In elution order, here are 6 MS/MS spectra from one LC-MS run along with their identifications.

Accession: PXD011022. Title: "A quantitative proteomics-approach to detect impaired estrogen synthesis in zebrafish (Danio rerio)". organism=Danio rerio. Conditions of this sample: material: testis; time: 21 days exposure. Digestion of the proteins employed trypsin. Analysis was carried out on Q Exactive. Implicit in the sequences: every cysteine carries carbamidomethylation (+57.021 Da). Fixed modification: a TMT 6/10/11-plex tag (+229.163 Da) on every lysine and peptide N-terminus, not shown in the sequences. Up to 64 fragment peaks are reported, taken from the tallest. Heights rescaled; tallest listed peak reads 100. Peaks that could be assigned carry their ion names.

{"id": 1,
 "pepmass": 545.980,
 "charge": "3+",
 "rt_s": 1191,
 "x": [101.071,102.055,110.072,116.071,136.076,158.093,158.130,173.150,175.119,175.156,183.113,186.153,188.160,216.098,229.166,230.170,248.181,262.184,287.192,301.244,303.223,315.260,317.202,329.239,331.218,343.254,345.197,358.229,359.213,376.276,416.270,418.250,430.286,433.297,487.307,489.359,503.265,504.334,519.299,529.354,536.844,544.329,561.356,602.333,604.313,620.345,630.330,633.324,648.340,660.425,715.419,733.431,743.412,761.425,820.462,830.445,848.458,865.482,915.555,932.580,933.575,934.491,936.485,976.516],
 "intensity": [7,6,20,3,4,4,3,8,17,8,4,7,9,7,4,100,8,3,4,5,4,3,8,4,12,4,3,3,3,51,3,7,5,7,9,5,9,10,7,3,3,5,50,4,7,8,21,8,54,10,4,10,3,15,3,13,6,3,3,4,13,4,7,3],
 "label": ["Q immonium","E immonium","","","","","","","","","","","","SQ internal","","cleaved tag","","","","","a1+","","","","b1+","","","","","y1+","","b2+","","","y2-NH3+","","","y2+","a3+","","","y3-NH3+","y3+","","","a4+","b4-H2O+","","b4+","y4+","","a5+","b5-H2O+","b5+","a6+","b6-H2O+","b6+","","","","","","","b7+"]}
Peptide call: TSETLSQVGQK (confidence 0.99)
Formula: C64[13C]8H124N16[15N]2O24

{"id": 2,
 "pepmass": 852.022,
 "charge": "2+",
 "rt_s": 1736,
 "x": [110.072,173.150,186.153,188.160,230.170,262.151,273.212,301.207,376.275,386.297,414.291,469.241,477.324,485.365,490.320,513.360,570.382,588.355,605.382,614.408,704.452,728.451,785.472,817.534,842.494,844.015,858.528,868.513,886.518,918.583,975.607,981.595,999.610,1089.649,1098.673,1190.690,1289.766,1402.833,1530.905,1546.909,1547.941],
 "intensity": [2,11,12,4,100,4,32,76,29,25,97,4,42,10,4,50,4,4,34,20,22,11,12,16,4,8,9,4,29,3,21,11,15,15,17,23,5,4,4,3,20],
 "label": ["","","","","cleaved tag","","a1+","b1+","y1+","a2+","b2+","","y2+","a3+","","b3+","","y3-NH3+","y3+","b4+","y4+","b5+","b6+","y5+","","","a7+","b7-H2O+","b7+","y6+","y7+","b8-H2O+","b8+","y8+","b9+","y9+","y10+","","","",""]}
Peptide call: ALVTNGTLVQTK (confidence 0.99)
Formula: C70[13C]8H137N17[15N]2O22

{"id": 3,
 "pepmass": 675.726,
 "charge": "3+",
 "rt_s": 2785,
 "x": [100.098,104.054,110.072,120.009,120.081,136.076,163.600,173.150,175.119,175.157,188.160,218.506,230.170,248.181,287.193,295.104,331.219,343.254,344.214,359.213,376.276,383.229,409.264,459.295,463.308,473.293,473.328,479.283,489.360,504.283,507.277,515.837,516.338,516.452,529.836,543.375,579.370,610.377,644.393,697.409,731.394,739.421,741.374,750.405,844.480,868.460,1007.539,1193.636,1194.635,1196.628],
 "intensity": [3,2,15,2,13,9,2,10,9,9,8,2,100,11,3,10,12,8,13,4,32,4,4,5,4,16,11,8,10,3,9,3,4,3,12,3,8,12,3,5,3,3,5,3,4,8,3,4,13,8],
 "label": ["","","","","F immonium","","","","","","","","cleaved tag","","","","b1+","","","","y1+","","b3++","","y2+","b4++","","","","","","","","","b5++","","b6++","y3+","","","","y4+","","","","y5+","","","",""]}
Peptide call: TKEQIVEEFSK (confidence 0.90)
Formula: C83[13C]12H156N17[15N]3O27

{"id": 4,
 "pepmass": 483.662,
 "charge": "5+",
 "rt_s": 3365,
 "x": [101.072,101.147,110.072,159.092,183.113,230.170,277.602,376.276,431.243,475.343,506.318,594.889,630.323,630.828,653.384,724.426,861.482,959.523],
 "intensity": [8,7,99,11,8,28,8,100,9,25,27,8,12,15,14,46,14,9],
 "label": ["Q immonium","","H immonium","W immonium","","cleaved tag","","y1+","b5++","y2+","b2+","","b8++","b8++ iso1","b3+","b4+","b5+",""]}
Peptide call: IYFAHWPDHSLGSAQVK (confidence 0.90)
Formula: C108[13C]8H170N26[15N]2O28

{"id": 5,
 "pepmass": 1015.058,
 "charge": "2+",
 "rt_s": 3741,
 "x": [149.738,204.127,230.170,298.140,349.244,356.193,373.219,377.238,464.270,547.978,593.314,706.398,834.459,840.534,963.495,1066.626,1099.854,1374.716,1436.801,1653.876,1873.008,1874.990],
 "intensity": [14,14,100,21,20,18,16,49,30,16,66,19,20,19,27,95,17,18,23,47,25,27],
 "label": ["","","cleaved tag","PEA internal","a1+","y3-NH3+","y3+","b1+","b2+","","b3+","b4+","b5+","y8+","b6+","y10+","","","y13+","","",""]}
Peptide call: FSEIQEPEAIIVAPTR (confidence 0.99)
Formula: C89[13C]4H150N21[15N]O28

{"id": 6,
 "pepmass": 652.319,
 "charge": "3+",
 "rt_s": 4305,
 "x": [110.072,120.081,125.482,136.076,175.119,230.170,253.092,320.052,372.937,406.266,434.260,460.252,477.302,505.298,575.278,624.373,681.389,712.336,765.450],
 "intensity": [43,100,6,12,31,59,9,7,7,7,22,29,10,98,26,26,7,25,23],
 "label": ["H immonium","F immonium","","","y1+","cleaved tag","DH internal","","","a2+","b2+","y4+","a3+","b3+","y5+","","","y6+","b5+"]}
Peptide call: GFAFITFDDHDAVDR (confidence 0.99)
Formula: C86[13C]4H128N21[15N]O27